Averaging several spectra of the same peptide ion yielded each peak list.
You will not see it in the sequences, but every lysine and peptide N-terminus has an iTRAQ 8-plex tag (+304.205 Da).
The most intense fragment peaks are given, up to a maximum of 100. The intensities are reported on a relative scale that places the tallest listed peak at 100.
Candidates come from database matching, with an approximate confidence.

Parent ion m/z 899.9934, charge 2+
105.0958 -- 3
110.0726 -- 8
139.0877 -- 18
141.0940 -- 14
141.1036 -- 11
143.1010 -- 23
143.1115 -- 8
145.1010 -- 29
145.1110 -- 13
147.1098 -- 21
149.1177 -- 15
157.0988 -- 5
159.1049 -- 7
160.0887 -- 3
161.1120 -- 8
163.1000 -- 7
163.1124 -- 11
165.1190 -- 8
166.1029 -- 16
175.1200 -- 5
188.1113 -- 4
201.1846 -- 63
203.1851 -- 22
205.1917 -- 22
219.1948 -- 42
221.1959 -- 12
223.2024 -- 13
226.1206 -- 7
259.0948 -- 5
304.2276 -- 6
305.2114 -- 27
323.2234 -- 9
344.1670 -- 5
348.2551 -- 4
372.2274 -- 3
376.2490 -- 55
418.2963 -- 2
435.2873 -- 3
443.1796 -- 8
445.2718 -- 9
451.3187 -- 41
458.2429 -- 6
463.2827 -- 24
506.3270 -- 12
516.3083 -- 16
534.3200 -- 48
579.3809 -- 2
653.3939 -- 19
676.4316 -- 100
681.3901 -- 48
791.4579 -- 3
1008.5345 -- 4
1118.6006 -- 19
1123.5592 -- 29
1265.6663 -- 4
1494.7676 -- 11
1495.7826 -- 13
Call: ASAFPTEDPQK (99%)
Modified residues: only the fixed ones
Chemical formula: C66[13C]14H127N19[15N]2O25
Matched intensity: 50%
Protein: Uncharacterized oxidoreductase YciK (yciK, P31808)
Position in protein: 203-213
Stretches of unproven order: P5-E7
Interpreted peaks: y1 at 451.3187; y2 at 579.3809; y3 at 676.4316; y4 at 791.4579; y7 at 1118.6006; y8 at 1265.6663; b1 at 376.2490; b2 at 463.2827; b3 at 534.3200; b4 at 681.3901; b7 at 1008.5345; b8 at 1123.5592; b2-H2O at 445.2718; b3-H2O at 516.3083; a1 at 348.2551; a2 at 435.2873; a3 at 506.3270; a4 at 653.3939; PQ internal at 226.1206; PTED internal at 443.1796; tag ion at 305.2114

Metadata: Biological source: Escherichia coli. Precursor fragmentation: HCD.